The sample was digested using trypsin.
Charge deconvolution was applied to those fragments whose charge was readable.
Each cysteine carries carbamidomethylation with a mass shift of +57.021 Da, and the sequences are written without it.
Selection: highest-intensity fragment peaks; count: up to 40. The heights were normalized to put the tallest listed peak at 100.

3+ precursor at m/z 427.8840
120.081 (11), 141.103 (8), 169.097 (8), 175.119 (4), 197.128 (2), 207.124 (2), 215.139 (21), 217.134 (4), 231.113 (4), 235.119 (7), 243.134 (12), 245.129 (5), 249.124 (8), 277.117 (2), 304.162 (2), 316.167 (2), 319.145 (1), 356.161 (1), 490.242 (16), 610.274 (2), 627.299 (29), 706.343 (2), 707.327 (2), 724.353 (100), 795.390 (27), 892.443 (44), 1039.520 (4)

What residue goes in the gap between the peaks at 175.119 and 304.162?
Difference 129.043, in line with glutamate (E) (residue mass 129.043).

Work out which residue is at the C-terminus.
Arginine (R)

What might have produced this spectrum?
LEFPAPHWER - high

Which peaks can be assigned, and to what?
120.08 Imm-F, 141.10 int PA-CO, 169.10 int PA, 175.12 y1, 207.12 int PH-CO, 215.14 a2, 217.13 int FP-CO, 235.12 int PH, 243.13 b2, 245.13 int FP, 249.12 int EF-CO, 277.12 int EF, 304.16 y2, 316.17 int FPA, 490.24 y3, 610.27 y4-NH3, 627.30 y4, 706.34 y5-H2O, 707.33 y5-NH3, 724.35 y5, 795.39 y6, 892.44 y7, 1039.52 y8

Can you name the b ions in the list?
b2.